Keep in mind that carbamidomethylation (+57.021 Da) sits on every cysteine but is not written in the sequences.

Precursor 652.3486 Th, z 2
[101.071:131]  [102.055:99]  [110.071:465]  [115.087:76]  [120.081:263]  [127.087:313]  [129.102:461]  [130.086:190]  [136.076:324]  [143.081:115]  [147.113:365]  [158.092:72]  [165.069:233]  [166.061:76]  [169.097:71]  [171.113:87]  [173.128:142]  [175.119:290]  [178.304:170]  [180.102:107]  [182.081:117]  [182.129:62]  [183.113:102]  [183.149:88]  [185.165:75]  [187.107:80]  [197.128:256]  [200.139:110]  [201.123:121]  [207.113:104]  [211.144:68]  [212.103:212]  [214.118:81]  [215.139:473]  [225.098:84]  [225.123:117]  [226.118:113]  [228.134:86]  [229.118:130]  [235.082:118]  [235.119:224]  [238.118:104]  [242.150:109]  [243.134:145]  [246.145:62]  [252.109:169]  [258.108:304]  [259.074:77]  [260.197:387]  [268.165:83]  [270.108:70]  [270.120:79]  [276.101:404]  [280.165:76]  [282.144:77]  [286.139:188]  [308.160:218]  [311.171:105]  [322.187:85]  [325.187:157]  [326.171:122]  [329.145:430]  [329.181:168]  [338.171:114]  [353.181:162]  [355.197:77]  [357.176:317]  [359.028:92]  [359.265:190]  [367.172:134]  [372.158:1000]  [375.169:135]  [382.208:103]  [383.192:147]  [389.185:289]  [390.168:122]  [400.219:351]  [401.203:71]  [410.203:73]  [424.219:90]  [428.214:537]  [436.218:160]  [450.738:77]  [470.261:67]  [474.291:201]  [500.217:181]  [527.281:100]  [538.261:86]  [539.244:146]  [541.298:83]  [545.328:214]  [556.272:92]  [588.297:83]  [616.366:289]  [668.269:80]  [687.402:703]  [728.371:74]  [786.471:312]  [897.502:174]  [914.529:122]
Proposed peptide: ELM[Oxidation]QVAAADVIK
Conf.: very high, 99%
Molecular formula: C56H98N14O19S | Monoisotopic mass: 1302.6853 Da | Mass error: -2.1 ppm | Bonds covered: 10 of 11 | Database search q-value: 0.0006 | Source protein: Alpha-N-acetylglucosaminidase (O3P69_002610, A0AAW0ULL0) | Organism: Scylla paramamosain | Measured neutral mass: 1302.683 Da | Stretches of unproven order: E1-L2
What each peak is:
147.113	y1
260.197	y2
359.265	y3
474.291	y4
545.328	y5
616.366	y6
687.402	y7
786.471	y8
914.529	y9
243.134	b2
390.168	b3
129.102	y1-18
130.086	y1-17
897.502	y9-17
225.123	b2-18
326.171	b3-64
372.158	b3-18
500.217	b4-18
102.055	a1
215.139	a2
214.118	internal-AAA
242.150	internal-VAA
258.108	internal-AAD
286.139	internal-ADV
329.145	internal-AAAD
357.176	internal-AADV
375.169	internal-M[Oxidation]QV
389.185	internal-LM[Oxidation]Q
101.071	immonium Q

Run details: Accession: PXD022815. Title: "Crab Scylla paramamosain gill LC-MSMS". Sample: Scylla paramamosain. The digestion used trypsin. Which instrument and fragmentation? Orbitrap Fusion Lumos and HCD.